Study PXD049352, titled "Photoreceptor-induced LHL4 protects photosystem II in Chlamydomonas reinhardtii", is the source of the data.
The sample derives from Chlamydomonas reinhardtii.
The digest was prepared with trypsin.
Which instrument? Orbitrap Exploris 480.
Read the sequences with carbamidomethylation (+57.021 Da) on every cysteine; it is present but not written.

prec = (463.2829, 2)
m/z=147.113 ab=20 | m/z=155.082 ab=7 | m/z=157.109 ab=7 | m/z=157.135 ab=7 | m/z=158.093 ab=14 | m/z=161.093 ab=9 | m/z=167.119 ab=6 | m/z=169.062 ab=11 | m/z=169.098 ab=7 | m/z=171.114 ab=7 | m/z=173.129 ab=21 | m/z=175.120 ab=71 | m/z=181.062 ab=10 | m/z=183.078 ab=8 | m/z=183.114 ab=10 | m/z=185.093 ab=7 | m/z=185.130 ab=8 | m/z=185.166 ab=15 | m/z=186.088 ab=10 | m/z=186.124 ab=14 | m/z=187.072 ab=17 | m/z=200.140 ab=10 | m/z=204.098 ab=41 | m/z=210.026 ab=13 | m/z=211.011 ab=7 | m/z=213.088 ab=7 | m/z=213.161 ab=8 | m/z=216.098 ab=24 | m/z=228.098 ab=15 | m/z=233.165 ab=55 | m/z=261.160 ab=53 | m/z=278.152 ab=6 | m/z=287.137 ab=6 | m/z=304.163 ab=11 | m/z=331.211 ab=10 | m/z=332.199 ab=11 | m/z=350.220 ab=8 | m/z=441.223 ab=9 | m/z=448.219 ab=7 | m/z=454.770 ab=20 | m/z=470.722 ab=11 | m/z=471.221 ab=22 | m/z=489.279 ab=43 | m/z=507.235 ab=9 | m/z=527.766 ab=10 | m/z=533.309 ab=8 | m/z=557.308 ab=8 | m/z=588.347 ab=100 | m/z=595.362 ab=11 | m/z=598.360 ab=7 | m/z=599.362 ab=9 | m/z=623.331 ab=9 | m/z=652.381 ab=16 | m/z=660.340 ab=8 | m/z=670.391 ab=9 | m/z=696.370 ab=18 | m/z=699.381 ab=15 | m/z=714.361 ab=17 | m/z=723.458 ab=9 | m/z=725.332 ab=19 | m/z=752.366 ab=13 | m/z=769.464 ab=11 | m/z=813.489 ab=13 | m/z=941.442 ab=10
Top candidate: RVLPEGVR, almost certain, 99%
Mass error: +0.8 ppm
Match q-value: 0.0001
Protein: ATP synthase subunit b', chloroplastic (ATPF2, A8J785)
Location: 201-208
Organism: Chlamydomonas reinhardtii
Observed mass: 924.551 Da
Residues the ladder does not order: P4-E5
Marked peaks:
175.120 y1
454.770 precursor-17^2
652.381 b6
158.093 y1-17
769.464 y7
595.362 b5
331.211 y3
670.391 y6
557.308 y5
157.109 y1-18